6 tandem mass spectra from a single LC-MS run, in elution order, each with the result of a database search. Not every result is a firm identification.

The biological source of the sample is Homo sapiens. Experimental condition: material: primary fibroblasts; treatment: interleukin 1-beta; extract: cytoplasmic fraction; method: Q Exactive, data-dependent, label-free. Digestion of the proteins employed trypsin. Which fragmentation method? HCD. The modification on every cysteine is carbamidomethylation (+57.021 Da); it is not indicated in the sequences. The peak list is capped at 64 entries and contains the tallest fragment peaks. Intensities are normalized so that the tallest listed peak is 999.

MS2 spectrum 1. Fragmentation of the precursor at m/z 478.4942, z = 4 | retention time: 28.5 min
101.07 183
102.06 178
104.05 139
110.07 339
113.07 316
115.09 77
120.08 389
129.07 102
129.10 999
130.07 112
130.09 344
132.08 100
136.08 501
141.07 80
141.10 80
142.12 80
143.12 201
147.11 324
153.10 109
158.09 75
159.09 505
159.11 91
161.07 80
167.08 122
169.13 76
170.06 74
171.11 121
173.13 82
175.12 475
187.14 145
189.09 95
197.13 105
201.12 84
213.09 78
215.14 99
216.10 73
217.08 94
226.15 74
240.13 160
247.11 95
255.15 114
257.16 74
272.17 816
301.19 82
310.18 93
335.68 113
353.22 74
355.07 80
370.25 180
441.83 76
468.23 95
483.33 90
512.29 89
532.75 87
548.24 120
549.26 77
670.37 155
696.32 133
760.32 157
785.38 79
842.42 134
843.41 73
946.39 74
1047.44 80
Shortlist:
1. KQLLSQMEEKEEQYK (confidence 0.90)
Peak labels: 101.07 [immonium Q], 102.06 [immonium E], 104.05 [immonium M], 120.08 [b(2)-18^2], 129.10 [y(1)-18], 130.09 [y(1)-17], 136.08 [immonium Y], 147.11 [y(1)], 240.13 [b(2)-17], 257.16 [b(2)], 310.18 [y(2)], 353.22 [b(3)-17], 370.25 [b(3)], 468.23 [y(7)-18^2], 483.33 [b(4)], 532.75 [y(8)-18^2], 549.26 [y(4)-18], 696.32 [y(5)]

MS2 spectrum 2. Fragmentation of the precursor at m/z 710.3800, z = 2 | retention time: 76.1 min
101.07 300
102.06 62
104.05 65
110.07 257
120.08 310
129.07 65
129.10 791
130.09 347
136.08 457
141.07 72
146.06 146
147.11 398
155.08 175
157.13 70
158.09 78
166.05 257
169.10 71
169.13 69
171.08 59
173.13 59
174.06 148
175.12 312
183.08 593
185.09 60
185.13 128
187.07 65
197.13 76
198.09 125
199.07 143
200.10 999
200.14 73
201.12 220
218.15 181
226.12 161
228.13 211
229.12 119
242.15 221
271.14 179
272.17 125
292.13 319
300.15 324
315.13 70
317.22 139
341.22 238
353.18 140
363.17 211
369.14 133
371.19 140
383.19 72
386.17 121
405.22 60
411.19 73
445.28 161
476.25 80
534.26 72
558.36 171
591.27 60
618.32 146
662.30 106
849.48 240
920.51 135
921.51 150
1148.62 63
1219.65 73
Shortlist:
1. AQADLAYQLQVAK selected as M+1 (confidence 0.90)
Peak labels: 101.07 [immonium Q], 129.10 [y(1)-18], 130.09 [y(1)-17], 136.08 [immonium Y], 147.11 [y(1)], 183.08 [b(2)-17], 200.10 [b(2)], 200.14 [y(2)-18], 201.12 [y(2)-17], 218.15 [y(2)], 271.14 [b(3)], 300.15 [ADL internal], 315.13 [QAD internal], 317.22 [y(3)], 341.22 [LQV internal], 363.17 [AYQ internal], 369.14 [b(4)-17], 371.19 [ADLA internal], 386.17 [b(4)], 405.22 [YQL internal], 445.28 [y(4)], 476.25 [LAYQ internal], 558.36 [y(5)], 849.48 [y(7)], 920.51 [y(8)], 921.51 [y(8)+i], 1148.62 [y(10)]

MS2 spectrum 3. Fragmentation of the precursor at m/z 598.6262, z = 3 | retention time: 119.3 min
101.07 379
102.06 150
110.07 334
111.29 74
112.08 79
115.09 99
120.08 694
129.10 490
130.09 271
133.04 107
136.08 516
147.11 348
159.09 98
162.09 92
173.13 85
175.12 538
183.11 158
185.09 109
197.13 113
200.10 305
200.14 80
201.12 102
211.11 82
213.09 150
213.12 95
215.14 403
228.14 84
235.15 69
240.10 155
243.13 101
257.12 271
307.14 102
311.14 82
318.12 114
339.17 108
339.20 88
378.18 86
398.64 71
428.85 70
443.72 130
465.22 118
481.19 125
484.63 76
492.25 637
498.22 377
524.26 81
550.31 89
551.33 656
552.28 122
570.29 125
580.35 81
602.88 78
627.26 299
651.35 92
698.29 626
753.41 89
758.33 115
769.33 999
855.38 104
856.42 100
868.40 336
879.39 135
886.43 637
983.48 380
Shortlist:
1. ELAQQVQQVAAEYCR selected as M+1 (confidence 0.90)
Peak labels: 101.07 [immonium Q], 102.06 [a(1)], 133.04 [immonium C(cam)], 136.08 [immonium Y], 175.12 [y(1)], 215.14 [a(2)], 243.13 [b(2)], 318.12 [y(2)-17], 481.19 [y(3)-17], 498.22 [y(3)], 552.28 [b(5)-18], 570.29 [b(5)], 627.26 [y(4)], 651.35 [b(6)-18], 698.29 [y(5)], 769.33 [y(6)], 868.40 [y(7)]

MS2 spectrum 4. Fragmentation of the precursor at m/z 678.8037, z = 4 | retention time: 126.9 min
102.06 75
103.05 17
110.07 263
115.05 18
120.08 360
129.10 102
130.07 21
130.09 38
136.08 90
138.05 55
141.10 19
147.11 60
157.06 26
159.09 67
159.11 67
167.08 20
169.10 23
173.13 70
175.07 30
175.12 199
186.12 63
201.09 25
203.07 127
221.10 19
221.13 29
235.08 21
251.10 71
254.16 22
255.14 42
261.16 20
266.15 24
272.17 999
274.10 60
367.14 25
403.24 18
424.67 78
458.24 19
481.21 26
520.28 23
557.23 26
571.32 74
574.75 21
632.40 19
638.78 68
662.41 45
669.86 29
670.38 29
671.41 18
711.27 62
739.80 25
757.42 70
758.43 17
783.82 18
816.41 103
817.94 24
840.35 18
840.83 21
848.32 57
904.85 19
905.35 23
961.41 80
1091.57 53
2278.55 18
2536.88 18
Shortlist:
1. HNN(deam)DTQHIWESDSNEFSVIADPR (confidence 0.60)
2. HN(deam)NDTQHIWESDSNEFSVIADPR (confidence 0.35)
Localization is not certain.
Peak labels (best match): 102.06 [immonium E], 110.07 [immonium H], 120.08 [immonium F], 159.09 [immonium W], 175.07 [SD-28 internal], 175.12 [y(1)], 203.07 [SD internal], 235.08 [b(2)-17], 254.16 [y(2)-18], 255.14 [y(2)-17], 272.17 [y(2)], 367.14 [b(3)], 424.67 [b(7)^2], 458.24 [y(4)], 481.21 [b(8)^2], 571.32 [y(5)], 638.78 [b(10)^2], 670.38 [y(6)], 711.27 [b(6)], 739.80 [b(12)^2], 757.42 [y(7)], 840.35 [b(14)^2], 848.32 [b(7)], 904.85 [b(15)^2], 905.35 [b(15)^2+i], 961.41 [b(8)]

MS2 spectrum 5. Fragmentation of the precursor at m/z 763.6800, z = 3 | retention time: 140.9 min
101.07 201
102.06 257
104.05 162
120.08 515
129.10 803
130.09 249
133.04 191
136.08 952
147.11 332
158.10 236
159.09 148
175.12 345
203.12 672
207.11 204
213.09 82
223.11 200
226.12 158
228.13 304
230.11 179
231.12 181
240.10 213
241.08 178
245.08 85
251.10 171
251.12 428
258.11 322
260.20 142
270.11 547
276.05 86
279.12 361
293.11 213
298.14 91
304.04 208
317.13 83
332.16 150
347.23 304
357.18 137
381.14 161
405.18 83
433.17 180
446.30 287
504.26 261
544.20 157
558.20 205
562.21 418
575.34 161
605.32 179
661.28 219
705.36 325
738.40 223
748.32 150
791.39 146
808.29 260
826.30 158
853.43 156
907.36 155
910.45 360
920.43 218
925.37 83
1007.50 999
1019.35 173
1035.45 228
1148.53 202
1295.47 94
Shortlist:
1. DGSCGVSYVVQ(deam)EPGDYEVSIK (confidence 0.95)
Peak labels: 102.06 [immonium E], 129.10 [y(1)-18], 130.09 [y(1)-17], 133.04 [immonium C(cam)], 136.08 [immonium Y], 147.11 [y(1)], 260.20 [y(2)], 270.11 [PGD internal], 317.13 [CGV internal], 347.23 [y(3)], 446.30 [y(4)], 504.26 [y(9)^2], 558.20 [b(6)-18], 562.21 [PGDYE internal], 575.34 [y(5)], 661.28 [PGDYEV internal], 738.40 [y(6)], 808.29 [b(8)-18], 826.30 [b(8)], 853.43 [y(7)], 907.36 [b(9)-18], 910.45 [y(8)], 925.37 [b(9)], 1007.50 [y(9)]

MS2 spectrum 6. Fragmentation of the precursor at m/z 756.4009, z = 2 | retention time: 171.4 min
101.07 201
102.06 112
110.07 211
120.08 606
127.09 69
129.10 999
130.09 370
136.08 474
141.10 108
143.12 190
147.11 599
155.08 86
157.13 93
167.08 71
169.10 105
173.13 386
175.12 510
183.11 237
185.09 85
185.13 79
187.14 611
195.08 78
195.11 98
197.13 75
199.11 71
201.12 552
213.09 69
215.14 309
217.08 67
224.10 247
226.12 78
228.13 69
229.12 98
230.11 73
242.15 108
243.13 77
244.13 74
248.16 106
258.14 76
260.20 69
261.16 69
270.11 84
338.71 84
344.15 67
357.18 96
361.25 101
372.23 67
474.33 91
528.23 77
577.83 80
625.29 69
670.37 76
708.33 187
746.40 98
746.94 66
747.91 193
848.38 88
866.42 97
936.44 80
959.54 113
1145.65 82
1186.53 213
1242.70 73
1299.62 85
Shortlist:
1. N(deam)GPPSVEDLQILTK (confidence 0.99)
Peak labels: 101.07 [immonium Q], 102.06 [immonium E], 129.10 [y(1)-18], 130.09 [y(1)-17], 147.11 [y(1)], 248.16 [y(2)], 270.11 [b(3)], 361.25 [y(3)], 474.33 [y(4)], 670.37 [y(12)^2], 959.54 [y(8)], 1145.65 [y(10)], 1242.70 [y(11)]